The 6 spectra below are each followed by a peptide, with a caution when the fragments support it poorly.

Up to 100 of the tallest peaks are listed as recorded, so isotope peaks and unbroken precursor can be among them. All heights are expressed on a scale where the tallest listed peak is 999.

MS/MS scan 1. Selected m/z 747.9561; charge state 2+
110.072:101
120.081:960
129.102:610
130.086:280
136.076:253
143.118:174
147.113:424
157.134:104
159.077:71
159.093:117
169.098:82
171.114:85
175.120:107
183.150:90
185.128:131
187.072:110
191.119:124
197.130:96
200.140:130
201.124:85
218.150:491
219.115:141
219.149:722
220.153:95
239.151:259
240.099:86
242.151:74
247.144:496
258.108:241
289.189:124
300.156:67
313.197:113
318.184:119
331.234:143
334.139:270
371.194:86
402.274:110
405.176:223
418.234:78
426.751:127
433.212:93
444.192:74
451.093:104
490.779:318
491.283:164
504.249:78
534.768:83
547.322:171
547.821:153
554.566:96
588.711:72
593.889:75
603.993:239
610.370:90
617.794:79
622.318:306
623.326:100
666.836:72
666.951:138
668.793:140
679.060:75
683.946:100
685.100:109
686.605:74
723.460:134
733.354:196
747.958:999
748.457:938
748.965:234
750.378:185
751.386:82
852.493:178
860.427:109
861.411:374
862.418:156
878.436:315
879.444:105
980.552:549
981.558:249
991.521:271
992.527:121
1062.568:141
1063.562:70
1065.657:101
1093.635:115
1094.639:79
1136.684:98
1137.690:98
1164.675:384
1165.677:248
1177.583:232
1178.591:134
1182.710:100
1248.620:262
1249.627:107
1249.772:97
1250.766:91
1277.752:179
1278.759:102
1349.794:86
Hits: none found

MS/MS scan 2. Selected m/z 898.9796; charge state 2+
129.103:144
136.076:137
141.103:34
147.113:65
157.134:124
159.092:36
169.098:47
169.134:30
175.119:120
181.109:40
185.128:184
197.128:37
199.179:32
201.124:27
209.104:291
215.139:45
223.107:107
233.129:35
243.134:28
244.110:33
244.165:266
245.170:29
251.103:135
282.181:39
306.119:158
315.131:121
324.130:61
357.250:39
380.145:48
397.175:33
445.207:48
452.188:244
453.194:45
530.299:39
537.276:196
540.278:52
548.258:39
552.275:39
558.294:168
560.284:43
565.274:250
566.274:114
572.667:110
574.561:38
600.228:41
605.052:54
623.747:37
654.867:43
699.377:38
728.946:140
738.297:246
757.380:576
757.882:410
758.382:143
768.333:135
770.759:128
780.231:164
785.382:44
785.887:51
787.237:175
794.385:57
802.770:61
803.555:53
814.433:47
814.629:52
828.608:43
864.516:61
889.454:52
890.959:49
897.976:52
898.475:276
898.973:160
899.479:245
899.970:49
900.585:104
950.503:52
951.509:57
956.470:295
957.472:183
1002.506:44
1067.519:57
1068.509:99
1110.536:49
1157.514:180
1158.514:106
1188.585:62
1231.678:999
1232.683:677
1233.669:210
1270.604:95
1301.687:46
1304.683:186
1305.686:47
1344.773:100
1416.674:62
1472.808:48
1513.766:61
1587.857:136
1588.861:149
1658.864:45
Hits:
- HADQLPALFNGVSIGTR as its M+1 isotope - 0.90
Mods: none | Bond coverage: 7 of 16
Explained peaks:
175.119,y(1)
950.503,y(9)
1231.678,y(12)
1344.773,y(13)
1472.808,y(14)
1587.857,y(15)
1658.864,y(16)
209.104,b(2)
324.130,b(3)
452.188,b(4)
565.274,b(5)
306.119,b(3)-H2O
181.109,a(2)
537.276,a(5)
898.475,parent++
282.181,int. LPA
315.131,int. ADQ
453.194,b(4) M+1
566.274,b(5) M+1
898.973,parent++ M+1
899.479,parent++ M+2
951.509,y(9) M+1
1232.683,y(12) M+1
1588.861,y(15) M+1

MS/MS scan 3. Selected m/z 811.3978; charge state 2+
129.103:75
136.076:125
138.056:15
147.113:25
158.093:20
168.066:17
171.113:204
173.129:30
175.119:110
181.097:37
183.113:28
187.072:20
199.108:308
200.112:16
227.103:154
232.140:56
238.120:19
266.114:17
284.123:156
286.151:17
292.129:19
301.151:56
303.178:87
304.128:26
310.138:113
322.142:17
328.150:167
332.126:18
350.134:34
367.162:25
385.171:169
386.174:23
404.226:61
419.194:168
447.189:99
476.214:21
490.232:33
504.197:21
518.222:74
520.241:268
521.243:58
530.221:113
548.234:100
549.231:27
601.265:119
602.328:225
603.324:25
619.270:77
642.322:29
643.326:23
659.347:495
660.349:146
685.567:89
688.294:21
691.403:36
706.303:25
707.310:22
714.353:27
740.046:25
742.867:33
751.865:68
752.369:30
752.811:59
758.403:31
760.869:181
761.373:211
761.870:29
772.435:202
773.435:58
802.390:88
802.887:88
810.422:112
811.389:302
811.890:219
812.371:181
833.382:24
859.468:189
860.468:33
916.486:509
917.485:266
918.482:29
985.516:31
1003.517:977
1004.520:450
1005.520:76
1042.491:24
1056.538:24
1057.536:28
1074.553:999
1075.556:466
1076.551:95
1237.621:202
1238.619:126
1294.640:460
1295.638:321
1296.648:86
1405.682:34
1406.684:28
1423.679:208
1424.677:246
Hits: unidentified

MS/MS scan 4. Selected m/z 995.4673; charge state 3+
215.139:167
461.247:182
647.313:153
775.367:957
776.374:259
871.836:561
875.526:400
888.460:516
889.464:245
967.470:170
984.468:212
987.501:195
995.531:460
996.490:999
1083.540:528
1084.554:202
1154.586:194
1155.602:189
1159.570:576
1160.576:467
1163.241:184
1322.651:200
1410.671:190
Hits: unidentified

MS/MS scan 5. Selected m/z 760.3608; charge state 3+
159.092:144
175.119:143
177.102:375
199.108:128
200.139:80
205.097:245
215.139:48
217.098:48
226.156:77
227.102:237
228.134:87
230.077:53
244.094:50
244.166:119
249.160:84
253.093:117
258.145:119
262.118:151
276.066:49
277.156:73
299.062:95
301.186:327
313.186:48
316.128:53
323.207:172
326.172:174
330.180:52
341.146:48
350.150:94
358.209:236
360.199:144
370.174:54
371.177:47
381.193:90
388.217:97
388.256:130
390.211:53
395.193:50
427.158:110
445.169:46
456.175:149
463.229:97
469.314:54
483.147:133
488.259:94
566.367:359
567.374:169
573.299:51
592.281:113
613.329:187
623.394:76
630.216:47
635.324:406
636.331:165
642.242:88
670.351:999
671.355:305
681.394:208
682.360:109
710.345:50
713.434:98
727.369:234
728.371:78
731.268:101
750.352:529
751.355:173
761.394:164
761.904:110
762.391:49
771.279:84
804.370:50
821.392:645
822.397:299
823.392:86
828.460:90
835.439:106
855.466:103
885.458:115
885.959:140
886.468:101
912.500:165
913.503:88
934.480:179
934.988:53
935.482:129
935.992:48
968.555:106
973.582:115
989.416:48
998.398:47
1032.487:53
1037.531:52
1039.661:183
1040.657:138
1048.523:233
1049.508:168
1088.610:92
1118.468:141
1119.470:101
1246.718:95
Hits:
- FSLPDQDGEEINLADFQGQR - 0.99
Mods: none | Precursor mass error: +4.5 ppm | Bond coverage: 11 of 19 | Termini: one end was not made by the enzyme
Explained peaks:
175.119,y(1)
360.199,y(3)
488.259,y(4)
635.324,y(5)
750.352,y(6)
821.392,y(7)
934.480,y(8)
1048.523,y(9)
710.345,y(12)++
989.416,b(9)
1118.468,b(10)
804.370,y(7)-NH3
217.098,b(2)-H2O
330.180,b(3)-H2O
326.172,int. LPD
341.146,int. PDQ
456.175,int. PDQD
642.242,int. PDQDGE
636.331,y(5) M+1
751.355,y(6) M+1
822.397,y(7) M+1
935.482,y(8) M+1
1119.470,b(10) M+1

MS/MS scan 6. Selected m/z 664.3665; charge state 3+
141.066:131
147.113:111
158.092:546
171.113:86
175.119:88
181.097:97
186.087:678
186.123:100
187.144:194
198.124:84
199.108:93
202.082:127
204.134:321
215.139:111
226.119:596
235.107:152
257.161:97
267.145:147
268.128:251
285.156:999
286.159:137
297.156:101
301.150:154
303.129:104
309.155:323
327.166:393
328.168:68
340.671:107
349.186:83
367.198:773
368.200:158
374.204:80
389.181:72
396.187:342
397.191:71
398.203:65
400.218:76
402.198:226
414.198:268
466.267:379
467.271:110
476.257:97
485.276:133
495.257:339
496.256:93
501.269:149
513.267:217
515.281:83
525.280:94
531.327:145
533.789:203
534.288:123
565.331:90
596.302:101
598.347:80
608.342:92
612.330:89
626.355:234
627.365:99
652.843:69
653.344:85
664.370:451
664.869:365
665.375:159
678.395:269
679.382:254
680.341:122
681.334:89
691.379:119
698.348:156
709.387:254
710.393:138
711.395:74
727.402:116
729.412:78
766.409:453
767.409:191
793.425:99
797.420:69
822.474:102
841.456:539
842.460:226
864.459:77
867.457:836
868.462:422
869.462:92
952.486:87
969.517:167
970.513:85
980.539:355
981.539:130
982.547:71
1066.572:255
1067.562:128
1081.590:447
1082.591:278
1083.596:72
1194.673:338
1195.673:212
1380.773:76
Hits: none found

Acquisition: The proteins were cleaved with trypsin. Instrument: Q Exactive HF, HCD.